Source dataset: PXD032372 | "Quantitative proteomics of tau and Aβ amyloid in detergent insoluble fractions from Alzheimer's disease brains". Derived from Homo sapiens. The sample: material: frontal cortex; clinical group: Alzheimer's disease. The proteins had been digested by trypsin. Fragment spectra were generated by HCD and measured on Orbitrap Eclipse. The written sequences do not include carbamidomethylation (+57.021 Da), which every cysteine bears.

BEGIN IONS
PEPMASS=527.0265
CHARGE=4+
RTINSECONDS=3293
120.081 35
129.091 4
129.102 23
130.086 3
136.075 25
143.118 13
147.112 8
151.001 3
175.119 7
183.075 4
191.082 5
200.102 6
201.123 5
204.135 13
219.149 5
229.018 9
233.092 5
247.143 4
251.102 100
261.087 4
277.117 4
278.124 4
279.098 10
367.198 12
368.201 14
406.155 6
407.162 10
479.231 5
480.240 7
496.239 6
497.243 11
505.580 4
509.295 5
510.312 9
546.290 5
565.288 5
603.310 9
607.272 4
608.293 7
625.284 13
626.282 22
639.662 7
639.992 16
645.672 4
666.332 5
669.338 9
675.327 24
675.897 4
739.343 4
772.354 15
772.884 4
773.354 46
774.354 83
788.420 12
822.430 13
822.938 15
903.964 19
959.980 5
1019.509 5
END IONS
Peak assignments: Imm-Y 136.075, a2+ 143.118, y1+ 175.119, y4+ 546.290, y15+++ 645.672, y16+++ 669.338, y5+ 675.327, y12++ 772.884, y6+ 788.420, y13++ 822.430, y13++ M+1 822.938, y14++ 903.964
Leading candidate: VAQYVVREEDKIEEIER
Assignment confidence: 0.99
Mods: none | Formula: C91H149N25O32 | Protein match: Chromodomain-helicase-DNA-binding protein 3 (CHD3, Q12873) | Organism: Homo sapiens
Likely also present: DYFEEYGK, 2+, precursor 525.72. Ions: y1+ 147.112, y2+ 204.135, b2+ 279.098, y3+ 367.198, y4+ 496.239, y5+ 625.284, y6+ 772.354